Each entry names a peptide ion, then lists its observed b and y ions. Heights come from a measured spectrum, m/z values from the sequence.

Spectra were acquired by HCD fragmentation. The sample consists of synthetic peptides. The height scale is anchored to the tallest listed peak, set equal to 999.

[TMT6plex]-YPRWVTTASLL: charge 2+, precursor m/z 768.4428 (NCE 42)
132.102 200 "y1"
245.186 270 "y2"
332.218 20 "y3"
393.234 999 "b1"
466.271 110 "b5^2"
490.286 40 "b2"
516.795 190 "b6^2"
523.803 30 "y9^2"
567.319 599 "b7^2"
572.330 20 "y10^2"
602.837 599 "b8^2"
646.353 579 "b9^2"
702.896 50 "b10^2"
832.467 40 "b4"
931.535 90 "b5"
1032.583 40 "b6"
1046.599 20 "y9"
1133.630 110 "b7"
1143.652 210 "y10"
1204.668 90 "b8"
1291.700 130 "b9"

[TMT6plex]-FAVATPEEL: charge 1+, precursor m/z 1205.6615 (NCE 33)
377.239 290 "b1"
448.276 679 "b2"
487.240 130 "y4"
547.344 799 "b3"
588.288 40 "y5"
618.381 999 "b4"
719.429 819 "b5"
945.524 50 "b7"
1074.567 60 "b8"

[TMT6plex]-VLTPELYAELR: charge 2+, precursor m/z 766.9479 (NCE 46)
175.119 829 "y1"
288.203 719 "y2"
329.239 999 "b1"
417.246 40 "y3"
442.323 539 "b2"
488.283 90 "y4"
543.370 579 "b3"
546.290 70 "y9^2"
651.346 90 "y5"
764.430 210 "y6"
769.466 579 "b5"
882.550 210 "b6"
893.473 30 "y7"
990.525 180 "y8"
1045.613 30 "b7"
1091.573 30 "y9"
1204.657 70 "y10"

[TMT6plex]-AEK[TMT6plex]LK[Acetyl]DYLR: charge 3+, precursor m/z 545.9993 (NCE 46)
175.119 999 "y1"
288.203 100 "y2"
301.207 150 "b1"
394.258 220 "b3^2"
430.250 210 "b2"
450.800 170 "b4^2"
451.266 889 "y3"
535.852 160 "b5^2"
566.293 80 "y4"
593.366 799 "b6^2"
603.874 30 "y7^2"
668.395 30 "y8^2"
674.897 40 "b7^2"
736.399 90 "y5"
787.508 20 "b3"
849.483 80 "y6"

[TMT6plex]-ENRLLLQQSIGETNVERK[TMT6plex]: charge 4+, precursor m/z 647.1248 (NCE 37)
178.130 223 "y2^3"
266.692 244 "y2^2"
315.182 606 "b3^2"
331.213 266 "y3^2"
359.213 468 "b1"
371.724 202 "b4^2"
376.276 999 "y1"
380.748 64 "y4^2"
428.266 404 "b5^2"
437.769 64 "y5^2"
473.256 255 "b2"
484.808 383 "b6^2"
488.293 298 "y6^2"
532.377 96 "y2"
548.837 712 "b7^2"
552.814 32 "y7^2"
581.325 308 "y8^2"
612.867 733 "b8^2"
615.353 42 "y14^3"
629.357 170 "b3"
637.867 85 "y9^2"
656.383 797 "b9^2"

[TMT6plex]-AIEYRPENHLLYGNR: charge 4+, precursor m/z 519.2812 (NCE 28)
175.119 30 "y1"
311.669 10 "y5^2"
346.183 120 "y3"
368.211 20 "y6^2"
414.291 10 "b2"
431.753 20 "b5^2"
436.741 30 "y7^2"
447.237 529 "b9^3"
484.931 280 "b10^3"
493.762 30 "y8^2"
509.247 649 "y4"
511.264 200 "y12^3"
522.626 120 "b11^3"
543.334 180 "b3"
544.801 80 "b7^2"
576.981 20 "b12^3"
601.822 569 "b8^2"
606.810 20 "y10^2"
622.331 809 "y5"
670.351 999 "b9^2"
726.893 80 "b10^2"
735.415 110 "y6"
783.435 20 "b11^2"